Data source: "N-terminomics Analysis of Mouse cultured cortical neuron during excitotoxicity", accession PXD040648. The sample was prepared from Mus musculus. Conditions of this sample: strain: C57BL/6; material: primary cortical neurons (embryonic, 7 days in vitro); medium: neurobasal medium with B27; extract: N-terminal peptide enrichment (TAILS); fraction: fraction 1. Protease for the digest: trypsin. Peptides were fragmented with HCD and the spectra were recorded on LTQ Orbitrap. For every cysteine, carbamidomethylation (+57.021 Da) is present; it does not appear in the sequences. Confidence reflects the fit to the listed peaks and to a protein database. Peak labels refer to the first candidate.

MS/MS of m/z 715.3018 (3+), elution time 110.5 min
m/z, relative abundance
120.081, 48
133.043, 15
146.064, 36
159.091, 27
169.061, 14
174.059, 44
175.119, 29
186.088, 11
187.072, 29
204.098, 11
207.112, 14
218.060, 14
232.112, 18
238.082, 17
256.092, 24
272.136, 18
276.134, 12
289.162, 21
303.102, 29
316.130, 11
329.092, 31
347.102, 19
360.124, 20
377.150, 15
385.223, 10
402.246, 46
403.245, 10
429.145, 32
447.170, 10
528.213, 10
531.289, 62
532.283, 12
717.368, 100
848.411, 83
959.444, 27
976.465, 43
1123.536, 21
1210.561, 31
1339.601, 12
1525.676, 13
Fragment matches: 175.12 -> y(1) | 289.16 -> y(2) | 402.25 -> y(3) | 531.29 -> y(4) | 717.37 -> y(5) | 848.41 -> y(6) | 976.47 -> y(7) | 1123.54 -> y(8) | 1210.56 -> y(9) | 1339.60 -> y(10) | 1525.68 -> y(12) | 174.06 -> b(1) | 303.10 -> b(2) | 360.12 -> b(3) | 272.14 -> y(2)-NH3 | 385.22 -> y(3)-NH3 | 959.44 -> y(7)-NH3 | 146.06 -> a(1) | 169.06 -> EG-H2O internal | 187.07 -> EG internal | 218.06 -> GC internal | 276.13 -> FQ internal | 316.13 -> WE internal | 329.09 -> EGC-H2O internal | 347.10 -> EGC internal | 447.17 -> MWE internal | 120.08 -> imm F | 133.04 -> imm C(cam) | 159.09 -> imm W
First choice: [Acetyl]-MEGCVGEESFQMWELNR [high, 99%]
PTMs: acetylation on the N-terminus | Molecular formula: C90H134N24O31S3 | Calculated mass: 2142.8809 Da | Precursor error: +1.2 ppm | Bonds covered: 14 of 16 | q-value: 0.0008 | From protein: Nestin (Nes, Q6P5H2) | Observed mass: 2142.884 Da